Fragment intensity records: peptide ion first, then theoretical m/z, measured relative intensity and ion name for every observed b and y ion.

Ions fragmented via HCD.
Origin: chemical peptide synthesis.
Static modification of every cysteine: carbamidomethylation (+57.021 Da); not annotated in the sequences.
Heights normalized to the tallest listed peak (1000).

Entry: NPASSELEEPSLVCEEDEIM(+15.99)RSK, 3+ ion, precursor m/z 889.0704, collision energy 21
212.1030 571 <b2>; 283.1401 428 <b3>; 370.1721 428 <b4>; 586.2467 286 <b6>; 699.3308 286 <b7>; 854.8976 714 <y14++>
919.4189 571 <y15++>; 957.4160 143 <b9>; 983.9402 1000 <y16++>; 1040.4823 714 <y17++>; 1105.0035 286 <y18++>; 1148.5197 714 <y19++>
1192.0356 1000 <y20++>; 1227.5542 286 <y21++>

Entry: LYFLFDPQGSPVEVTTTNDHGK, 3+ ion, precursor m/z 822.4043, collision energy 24
277.1547 260 <b2>; 341.1932 40 <y3>; 424.2231 310 <b3>; 537.3071 80 <b4>; 551.2622 20 <y10++>; 570.2631 20 <y5>
649.3228 50 <y12++>; 671.3107 30 <y6>; 684.3755 60 <b5>; 721.3495 50 <y14++>; 772.3584 40 <y7>; 785.3788 30 <y15++>
799.4025 70 <b6>; 833.9052 1000 <y16++>; 873.4061 100 <y8>; 891.4186 350 <y17++>; 964.9529 410 <y18++>; 972.4745 40 <y9>
1021.4949 190 <y19++>; 1095.0291 220 <y20++>; 1101.5171 40 <y10>; 1168.5674 20 <b10>; 1176.5608 20 <y21++>; 1297.6383 130 <y12>
1384.6703 10 <y13>; 1441.6918 30 <y14>

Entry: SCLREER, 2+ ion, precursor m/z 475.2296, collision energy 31
175.1190 875 <y1>; 248.0699 375 <b2>; 304.1616 1000 <y2>; 351.6983 125 <y5++>; 433.2041 250 <y3>; 517.2551 125 <b4>
646.2977 500 <b5>; 775.3403 375 <b6>

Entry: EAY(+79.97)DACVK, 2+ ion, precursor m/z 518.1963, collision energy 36
147.1128 790 <y1>; 201.0870 80 <b2>; 246.1812 630 <y2>; 406.2119 700 <y3>; 418.1564 20 <y6++>; 453.6750 240 <y7++>
477.2490 930 <y4>; 592.2759 950 <y5>; 835.3056 1000 <y6>; 906.3427 100 <y7>

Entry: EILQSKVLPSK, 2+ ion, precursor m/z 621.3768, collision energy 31
147.1128 500 <y1>; 234.1448 140 <y2>; 243.1339 500 <b2>; 331.1976 1000 <y3>; 356.2180 100 <b3>; 443.7715 60 <y8++>
444.2816 220 <y4>; 500.3135 600 <y9++>; 543.3501 120 <y5>; 556.8555 60 <y10++>; 671.4450 100 <y6>; 758.4771 460 <y7>
798.4720 140 <b7>; 886.5356 280 <y8>; 911.5560 220 <b8>; 999.6197 340 <y9>

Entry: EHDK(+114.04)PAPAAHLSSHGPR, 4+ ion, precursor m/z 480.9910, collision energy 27
233.6297 20 <y4++>; 267.1088 40 <b2>; 297.4912 20 <y8+++>; 312.6404 20 <b4++>; 321.1703 10 <y9+++>; 329.1932 50 <y3>
361.1668 10 <b5++>; 377.2037 270 <y7++>; 382.1357 20 <b3>; 396.6854 170 <b6++>; 433.2302 40 <y13+++>; 445.2118 10 <b7++>
445.7332 100 <y8++>; 466.2521 40 <y4>; 480.7303 50 <b8++>; 481.2518 400 <y9++>; 516.7703 140 <y10++>; 553.2841 40 <y5>
565.2967 1000 <y11++>; 600.8152 80 <y12++>; 624.2736 50 <b4>; 640.3162 110 <y6>; 641.3204 20 <b11++>; 649.3416 90 <y13++>
753.4002 90 <y7>; 792.3635 50 <b6>; 890.4591 30 <y8>; 961.4962 20 <y9>

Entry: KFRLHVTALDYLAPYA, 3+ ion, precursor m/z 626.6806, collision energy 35
253.1183 400 <y2>; 350.1711 1000 <y3>; 391.2452 20 <b6++>; 421.2082 80 <y4>; 432.2718 10 <b3>; 441.7690 50 <b7++>
477.2876 130 <b8++>; 533.8297 110 <b9++>; 591.3431 760 <b10++>; 672.8748 670 <b11++>; 682.4147 50 <b5>; 729.4168 290 <b12++>
764.9354 300 <b13++>; 781.4832 50 <b6>; 813.4617 10 <b14++>; 882.5308 20 <b7>; 953.5679 30 <b8>; 1066.6520 20 <b9>
1181.6790 50 <b10>; 1344.7423 10 <b11>

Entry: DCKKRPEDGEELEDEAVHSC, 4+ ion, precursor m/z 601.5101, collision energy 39
179.0485 650 <y1>; 266.0805 230 <y2>; 276.0649 200 <b2>; 287.1261 30 <y5++>; 403.1394 1000 <y3>; 457.7293 100 <b7++>
502.2079 260 <y4>; 515.2427 200 <b8++>; 532.2548 20 <b4>; 543.7535 110 <b9++>; 573.2449 380 <y5>; 608.2748 540 <b10++>
672.7961 1000 <b11++>; 688.3559 100 <b5>; 702.2875 100 <y6>; 729.3381 200 <b12++>; 793.8594 40 <b13++>; 817.3145 190 <y7>
851.3729 50 <b14++>; 914.4512 60 <b7>; 946.3571 30 <y8>; 1029.4781 70 <b8>; 1215.5422 50 <b10>; 1344.5848 60 <b11>